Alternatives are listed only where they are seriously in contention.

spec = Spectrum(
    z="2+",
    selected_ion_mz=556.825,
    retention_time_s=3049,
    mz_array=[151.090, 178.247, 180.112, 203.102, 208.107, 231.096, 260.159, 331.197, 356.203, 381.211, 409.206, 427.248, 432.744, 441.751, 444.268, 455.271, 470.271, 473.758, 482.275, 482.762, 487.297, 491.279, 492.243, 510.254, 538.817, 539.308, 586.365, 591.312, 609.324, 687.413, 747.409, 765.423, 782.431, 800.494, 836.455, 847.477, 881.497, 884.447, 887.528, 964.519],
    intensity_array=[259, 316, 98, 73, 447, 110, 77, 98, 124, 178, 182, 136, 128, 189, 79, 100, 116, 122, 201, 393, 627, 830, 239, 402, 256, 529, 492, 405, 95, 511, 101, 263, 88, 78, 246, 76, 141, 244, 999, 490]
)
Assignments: 260.159 y2, 331.197 y3, 487.297 y4, 586.365 y5, 687.413 y6, 800.494 y7, 887.528 y8, 444.268 y8(2+), 427.248 b8(2+), 491.279 b9(2+), 470.271 y4-17, 208.107 b2-18, 409.206 b4-17, 510.254 b5-17, 609.324 b6-17, 765.423 b7-17, 836.455 b8-17, 964.519 b9-17, 482.275 b9-18(2+), 482.762 b9-17(2+), 356.203 internal RAQ, 455.271 internal VRAQ
Shortlist:
- QPSLTVRAQL (99%)
Molecular formula: C48H85N15O15
Monoisotopic mass: 1111.6350 Da
Intensity explained: 66%
Protein match: Melanoma-associated antigen D4 (MAGED4, Q96JG8)
Position in protein: 376-385
Protein's organism: Homo sapiens
Stretches of unproven order: Q1-P2

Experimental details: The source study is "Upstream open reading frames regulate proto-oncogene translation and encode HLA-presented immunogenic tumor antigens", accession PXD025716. Organism: Homo sapiens. HLA class I immunoaffinity purification with pan-HLA antibody W6/32 from CD34-enriched progenitor cells; peptides separated on 25 cm PepMap nano-LC column, 90 min gradient, Orbitrap Fusion Lumos, data-dependent top-speed CID, m/z 400–650. Conditions of this sample: material: CD34-enriched hematopoietic progenitor cells from mobilized blood; clinical group: benign (no hematological malignancy); extract: HLA class I peptides (W6/32 immunoaffinity); method: nano-LC-MS/MS, Orbitrap Fusion Lumos, CID, positive. Was there a digestion step? No, the peptides were measured without protease treatment. Tandem mass spectra were obtained by CID.